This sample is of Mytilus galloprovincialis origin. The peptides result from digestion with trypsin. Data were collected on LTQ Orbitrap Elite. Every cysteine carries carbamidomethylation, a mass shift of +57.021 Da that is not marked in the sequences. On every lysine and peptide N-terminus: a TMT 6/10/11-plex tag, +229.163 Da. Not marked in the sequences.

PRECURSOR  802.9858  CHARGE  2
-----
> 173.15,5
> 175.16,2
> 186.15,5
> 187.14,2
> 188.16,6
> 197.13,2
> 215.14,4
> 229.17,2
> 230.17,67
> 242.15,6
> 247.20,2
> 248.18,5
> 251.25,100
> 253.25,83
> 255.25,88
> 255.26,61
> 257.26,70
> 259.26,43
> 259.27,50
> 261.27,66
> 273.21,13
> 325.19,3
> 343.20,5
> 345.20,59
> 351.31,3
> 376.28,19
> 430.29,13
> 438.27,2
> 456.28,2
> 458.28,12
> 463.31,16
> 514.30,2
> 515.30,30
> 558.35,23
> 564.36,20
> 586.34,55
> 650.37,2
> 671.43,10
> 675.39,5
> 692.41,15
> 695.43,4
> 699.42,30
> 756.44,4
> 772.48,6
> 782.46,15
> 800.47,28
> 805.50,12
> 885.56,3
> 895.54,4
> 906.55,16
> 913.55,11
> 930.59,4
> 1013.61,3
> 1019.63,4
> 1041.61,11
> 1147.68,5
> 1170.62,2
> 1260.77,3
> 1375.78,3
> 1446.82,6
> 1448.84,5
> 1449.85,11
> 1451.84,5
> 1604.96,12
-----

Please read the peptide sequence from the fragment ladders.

For the precursor at m/z 802.9858 in charge state 2+, the neutral mass is 1603.957 Da.

Reading the y ions from the C-terminus, with water plus a proton (19.018) as the start:
y1 376.28: +357.26 = K(+229.16)
y2 463.31: +87.03 = S
y3 564.36: +101.05 = T
y4 692.41: +128.05 = Q
y5 805.50: +113.09 = L/I
y6 906.55: +101.05 = T
y7 1019.63: +113.08 = L/I
y? 1260.77: +241.14 = perhaps L/I + Q (order unknown)
From the end of the y ladder to the whole peptide (MH+): 344.19 = D with the terminal +229.16

b ladder, read from the N-terminal end, beginning with a proton (1.007):
b1 345.20: +344.19 = D with the terminal +229.16
b2 458.28: +113.08 = L/I
b3 515.30: +57.02 = G
b4 586.34: +71.04 = A
b5 699.42: +113.08 = L/I
b6 800.47: +101.05 = T
b7 913.55: +113.08 = L/I
b8 1041.61: +128.06 = Q
From the final b ion to the whole peptide (MH+ minus water): 545.34 = a gap of unknown composition

The peptide matched here is DLGALTLQTSK; its mass is calculated as 1603.955 Da. The masses do not tell L from I, so that choice is not read from the ladders.

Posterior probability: 0.99
Matched peaks: tag ion = 230.17 | int LGA = 242.15 | int TLQ-H2O = 325.19 | int TLQ = 343.20 | b1 = 345.20 | y1 = 376.28 | a2 = 430.29 | int LTLQ = 456.28 | b2 = 458.28 | y2 = 463.31 | b3 = 515.30 | a4 = 558.35 | y3 = 564.36 | b4 = 586.34 | a5 = 671.43 | y4-NH3 = 675.39 | y4 = 692.41 | b5 = 699.42 | a6 = 772.48 | b6-H2O = 782.46 | b6 = 800.47 | y5 = 805.50 | a7 = 885.56 | b7-H2O = 895.54 | y6 = 906.55 | b7 = 913.55 | a8 = 1013.61 | y7 = 1019.63 | b8 = 1041.61 | y10 = 1260.77 | prec = 1604.96